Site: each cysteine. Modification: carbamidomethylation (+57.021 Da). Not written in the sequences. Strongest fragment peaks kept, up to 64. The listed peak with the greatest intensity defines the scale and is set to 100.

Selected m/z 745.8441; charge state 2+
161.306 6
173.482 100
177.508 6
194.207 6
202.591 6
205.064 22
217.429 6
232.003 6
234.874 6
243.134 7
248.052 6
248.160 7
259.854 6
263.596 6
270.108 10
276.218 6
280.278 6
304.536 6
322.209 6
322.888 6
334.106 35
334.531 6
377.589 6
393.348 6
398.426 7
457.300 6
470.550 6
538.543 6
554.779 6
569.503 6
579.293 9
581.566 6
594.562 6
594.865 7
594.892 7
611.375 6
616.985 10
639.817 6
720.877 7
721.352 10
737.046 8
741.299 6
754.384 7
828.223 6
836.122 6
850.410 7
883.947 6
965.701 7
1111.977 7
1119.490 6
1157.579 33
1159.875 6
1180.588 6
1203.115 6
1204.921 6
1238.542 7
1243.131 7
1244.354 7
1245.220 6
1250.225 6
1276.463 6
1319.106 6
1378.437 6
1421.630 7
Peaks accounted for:
y11 1157.579
y11 2+ 579.293
b2 205.064
b3 334.106
b3-CH4SO 270.108
Best hit: M(ox)GEPDADLNALSNK
Confidence in the match: tentative, 60%
Precursor neutral mass: 1489.674 Da

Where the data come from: Taxon: Chlamydomonas reinhardtii. Protease used: trypsin. The mass spectrometer used was Orbitrap Fusion, with HCD as the fragmentation method.